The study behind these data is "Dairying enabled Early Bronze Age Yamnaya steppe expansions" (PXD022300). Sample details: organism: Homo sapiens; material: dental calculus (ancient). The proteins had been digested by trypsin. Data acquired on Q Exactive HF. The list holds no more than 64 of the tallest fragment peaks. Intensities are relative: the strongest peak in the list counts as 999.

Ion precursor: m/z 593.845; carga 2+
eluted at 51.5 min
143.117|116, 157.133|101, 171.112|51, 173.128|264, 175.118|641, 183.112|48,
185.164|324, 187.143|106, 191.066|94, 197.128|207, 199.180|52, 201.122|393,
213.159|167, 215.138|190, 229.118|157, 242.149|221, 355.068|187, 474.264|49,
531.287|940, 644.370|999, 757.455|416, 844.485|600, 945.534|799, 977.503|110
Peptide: AAVTSLIGAVER
Confidence: 0.99
PTMs: none
Chemical formula: C51H91N15O17
Explained intensity: 79%
Backbone bonds with an ion: 7 of 11
What each peak is: internal-AV-CO (143.117), internal-AV (171.112), internal-VT-CO (173.128), y1+ (175.118), internal-VT-H2O (183.112), internal-VT (201.122), internal-VE (229.118), b3+ (242.149), y4+ (474.264), y5+ (531.287), y6+ (644.370), y7+ (757.455), y8+ (844.485), y9+ (945.534)